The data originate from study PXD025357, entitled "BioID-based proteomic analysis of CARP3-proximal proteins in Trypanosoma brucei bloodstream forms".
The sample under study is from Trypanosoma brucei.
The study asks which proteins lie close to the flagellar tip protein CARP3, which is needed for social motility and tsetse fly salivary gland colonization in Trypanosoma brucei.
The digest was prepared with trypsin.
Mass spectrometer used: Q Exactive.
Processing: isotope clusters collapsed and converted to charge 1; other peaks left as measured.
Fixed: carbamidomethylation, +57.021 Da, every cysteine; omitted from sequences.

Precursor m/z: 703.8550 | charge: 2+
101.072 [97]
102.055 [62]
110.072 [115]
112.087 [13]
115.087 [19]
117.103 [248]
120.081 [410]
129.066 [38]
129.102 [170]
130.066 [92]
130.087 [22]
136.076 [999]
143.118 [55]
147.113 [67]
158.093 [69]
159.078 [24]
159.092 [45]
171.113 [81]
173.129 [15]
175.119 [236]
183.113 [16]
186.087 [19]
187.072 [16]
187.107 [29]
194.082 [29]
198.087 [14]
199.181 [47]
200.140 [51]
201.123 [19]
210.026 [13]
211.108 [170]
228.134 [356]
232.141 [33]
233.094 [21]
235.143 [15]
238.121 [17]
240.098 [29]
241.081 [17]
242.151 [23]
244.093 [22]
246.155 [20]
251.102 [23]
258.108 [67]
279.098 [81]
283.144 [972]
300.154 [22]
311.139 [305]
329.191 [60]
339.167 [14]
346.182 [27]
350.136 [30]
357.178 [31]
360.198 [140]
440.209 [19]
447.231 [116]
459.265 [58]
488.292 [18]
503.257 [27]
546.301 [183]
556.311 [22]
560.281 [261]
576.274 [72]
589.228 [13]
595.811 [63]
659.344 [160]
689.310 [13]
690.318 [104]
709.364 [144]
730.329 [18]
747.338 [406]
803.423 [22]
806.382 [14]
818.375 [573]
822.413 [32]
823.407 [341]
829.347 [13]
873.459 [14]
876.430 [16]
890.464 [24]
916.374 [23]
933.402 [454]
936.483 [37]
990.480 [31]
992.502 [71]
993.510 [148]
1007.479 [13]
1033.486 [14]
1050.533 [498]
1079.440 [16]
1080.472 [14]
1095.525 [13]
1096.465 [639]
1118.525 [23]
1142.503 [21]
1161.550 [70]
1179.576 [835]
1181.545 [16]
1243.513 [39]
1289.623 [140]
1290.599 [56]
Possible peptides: {"VQEGGLNYSVGQR": "99%"}
PTMs: none | Elemental formula: C59H95N19O21 | Monoisotopic mass: 1405.6950 Da | Share of listed intensity explained: 44% | Cleavages seen: 10 of 12 | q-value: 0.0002 | Protein: Multidrug resistance protein A (Tb08.26N11.730, Q581W6) | Organism: Trypanosoma brucei | Stretches of unproven order: V1-Q2, G11-Q12
Explained peaks: y1 = 175.119, y3 = 360.198, y4 = 459.265, y5 = 546.301, y6 = 709.364, y7 = 823.407, y8 = 936.483, y9 = 993.510, y10 = 1050.533, y11 = 1179.576, b2 = 228.134, b3 = 357.178, y1-NH3 = 158.093, y6-H2O++ = 346.182, y7-NH3 = 806.382, y12-H2O = 1289.623, y12-NH3 = 1290.599, b2-NH3 = 211.108, b3-H2O = 339.167, a2 = 200.140, internal-GL-CO = 143.118, internal-EG-CO = 159.078, internal-GL = 171.113, internal-GQ = 186.087, internal-EG = 187.072, internal-SV = 187.107, internal-YS-H2O = 233.094, internal-QE-H2O = 240.098, internal-EGG = 244.093, internal-YS = 251.102, internal-QE = 258.108, imm Q = 101.072, imm E = 102.055, imm R-NH3 = 112.087, imm Y = 136.076